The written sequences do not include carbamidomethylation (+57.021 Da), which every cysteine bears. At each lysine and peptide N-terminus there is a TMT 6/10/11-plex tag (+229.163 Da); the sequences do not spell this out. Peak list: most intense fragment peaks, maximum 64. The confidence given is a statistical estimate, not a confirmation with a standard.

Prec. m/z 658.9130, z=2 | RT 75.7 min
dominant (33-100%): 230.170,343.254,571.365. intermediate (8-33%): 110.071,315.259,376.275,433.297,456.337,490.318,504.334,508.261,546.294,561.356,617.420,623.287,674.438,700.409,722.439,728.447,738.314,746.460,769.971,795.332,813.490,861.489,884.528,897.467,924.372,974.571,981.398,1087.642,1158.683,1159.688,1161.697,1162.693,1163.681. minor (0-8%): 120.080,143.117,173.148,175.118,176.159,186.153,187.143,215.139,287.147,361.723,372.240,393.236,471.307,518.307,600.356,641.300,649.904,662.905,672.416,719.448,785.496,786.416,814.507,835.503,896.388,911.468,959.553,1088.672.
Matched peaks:
ion	m/z
whole tag	230.17
a1	315.26
b1	343.25
y1	376.28
y2	433.30
b2	456.34
y3	504.33
b3	571.37
y4	617.42
precursor-H2O 2+	649.90
a4	672.42
b4	700.41
y5-H2O	728.45
y5	746.46
a5	785.50
b5	813.49
y6	861.49
b6	884.53
y7	974.57
Best candidate: LLDELAGK (very high)
Precursor error: -0.2 ppm
Explained intensity: 50%
Bonds covered: 7 of 7
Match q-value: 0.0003
Precursor neutral mass: 1315.811 Da
Residues whose order the peaks leave open: none

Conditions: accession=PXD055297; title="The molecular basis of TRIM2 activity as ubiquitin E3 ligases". Organisms in this study: Homo sapiens and Mus musculus. Conditions of this sample: method: TMT isobaric labelling, high pH reversed-phase fractionation, nanoLC-MS/MS DDA; fraction: fraction 3. Protease for the digest: trypsin. Ions fragmented via HCD.